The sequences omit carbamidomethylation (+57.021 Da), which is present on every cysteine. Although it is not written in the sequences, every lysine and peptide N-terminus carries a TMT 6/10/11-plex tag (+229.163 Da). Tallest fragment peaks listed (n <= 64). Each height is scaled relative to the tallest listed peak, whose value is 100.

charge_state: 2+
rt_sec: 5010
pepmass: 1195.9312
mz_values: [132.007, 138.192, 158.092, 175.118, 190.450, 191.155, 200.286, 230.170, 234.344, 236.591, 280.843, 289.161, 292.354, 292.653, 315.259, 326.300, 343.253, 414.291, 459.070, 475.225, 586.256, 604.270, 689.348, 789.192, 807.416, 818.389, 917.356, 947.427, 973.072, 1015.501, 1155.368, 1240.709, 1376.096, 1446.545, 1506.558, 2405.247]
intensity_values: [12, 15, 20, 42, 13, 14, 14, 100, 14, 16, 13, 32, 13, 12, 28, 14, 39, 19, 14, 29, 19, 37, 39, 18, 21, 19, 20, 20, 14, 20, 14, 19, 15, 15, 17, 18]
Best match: IACDEEFS[Phospho]DS[Phospho]EDEGEGGR
Confidence in the match: 0.99
Mods: phosphorylation on S8 and phosphorylation on S10; Bonds covered: 9 of 17; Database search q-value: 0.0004; Residues whose order the peaks leave open: C3-D4, F7-D12, G14-E15
Marked peaks:
230.170: tag ion
175.118: y1
689.348: b4
343.253: b1
604.270: y6
289.161: y3
475.225: y5
315.259: a1
158.092: y1-NH3
947.427: b6
917.356: y9-H3PO4
586.256: y6-H2O
818.389: b5
414.291: b2

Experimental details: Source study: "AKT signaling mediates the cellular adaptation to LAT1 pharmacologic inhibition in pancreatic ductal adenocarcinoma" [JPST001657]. The sample derives from Homo sapiens. The study asks how pancreatic cancer cells adapt to pharmacologic inhibition of the amino acid transporter LAT1. MIA PaCa-2 cells were treated with the LAT1 inhibitor JPH203, and a second experiment combined it with the AKT inhibitor MK-2206. Each experiment is one TMT-multiplexed set: the phosphoproteomics set was enriched by IMAC and run as several fractions, and the combination set was run as two runs. Sample details: strain: MIA PaCa-2; material: cells. The proteins underwent trypsin digestion. Measured on Q Exactive.